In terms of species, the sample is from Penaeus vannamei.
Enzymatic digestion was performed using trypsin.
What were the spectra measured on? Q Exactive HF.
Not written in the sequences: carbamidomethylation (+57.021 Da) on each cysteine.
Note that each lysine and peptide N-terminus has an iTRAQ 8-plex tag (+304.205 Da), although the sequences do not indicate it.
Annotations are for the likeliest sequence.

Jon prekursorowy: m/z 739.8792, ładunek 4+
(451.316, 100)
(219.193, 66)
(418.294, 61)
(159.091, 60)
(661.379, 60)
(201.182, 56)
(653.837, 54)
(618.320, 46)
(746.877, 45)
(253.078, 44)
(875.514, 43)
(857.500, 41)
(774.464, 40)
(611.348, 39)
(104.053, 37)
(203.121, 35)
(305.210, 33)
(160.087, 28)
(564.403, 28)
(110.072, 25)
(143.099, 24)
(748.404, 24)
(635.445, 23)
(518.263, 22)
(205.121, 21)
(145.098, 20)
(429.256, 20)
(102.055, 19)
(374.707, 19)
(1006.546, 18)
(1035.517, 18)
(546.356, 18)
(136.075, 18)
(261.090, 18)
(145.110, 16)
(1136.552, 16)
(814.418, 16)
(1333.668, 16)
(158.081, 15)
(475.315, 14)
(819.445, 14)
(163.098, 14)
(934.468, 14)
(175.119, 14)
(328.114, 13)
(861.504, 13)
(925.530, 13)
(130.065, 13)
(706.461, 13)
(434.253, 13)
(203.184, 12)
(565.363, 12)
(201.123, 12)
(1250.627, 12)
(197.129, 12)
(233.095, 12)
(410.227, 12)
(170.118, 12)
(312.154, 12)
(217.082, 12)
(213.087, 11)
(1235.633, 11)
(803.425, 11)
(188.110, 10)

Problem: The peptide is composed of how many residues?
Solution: Peptide length = 21 residues.

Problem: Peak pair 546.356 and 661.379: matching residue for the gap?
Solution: The gap equals 115.023 and corresponds to aspartate (D), which has a residue mass of 115.027.

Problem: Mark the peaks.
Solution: 451.316 -> y1; 418.294 -> b1; 159.091 -> imm. W; 661.379 -> b4; 653.837 -> y9++; 618.320 -> y8++; 746.877 -> y10++; 875.514 -> b6; 857.500 -> b6-H2O; 774.464 -> b5; 611.348 -> y2; 104.053 -> imm. M; 305.210 -> whole tag; 110.072 -> imm. H; 748.404 -> y3; 518.263 -> y6++; 102.055 -> imm. E; 374.707 -> y3++; 1006.546 -> b7; 1035.517 -> y6; 546.356 -> b3; 261.090 -> int ME; 1333.668 -> b10-H2O; 475.315 -> b2; 819.445 -> y4; 934.468 -> y5; 201.123 -> int SL; 1250.627 -> b9; 233.095 -> int TM; 410.227 -> y4++; 217.082 -> int DT; 1235.633 -> y8; 803.425 -> y11++

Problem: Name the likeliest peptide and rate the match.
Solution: LGADLTMEDTLWASLTDAHCK
Match confidence: very strong

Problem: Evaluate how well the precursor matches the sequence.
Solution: With a calculated m/z of 739.8806, the error comes to -1.8 ppm.

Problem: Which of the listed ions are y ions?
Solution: y1, y2, y3, y4, y5, y6, y8, y9, y10 and y11.

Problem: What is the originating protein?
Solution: 3-ketoacyl-CoA thiolase, mitochondrial (C7M84_010814, A0A3R7PGB4), residues 140 to 160.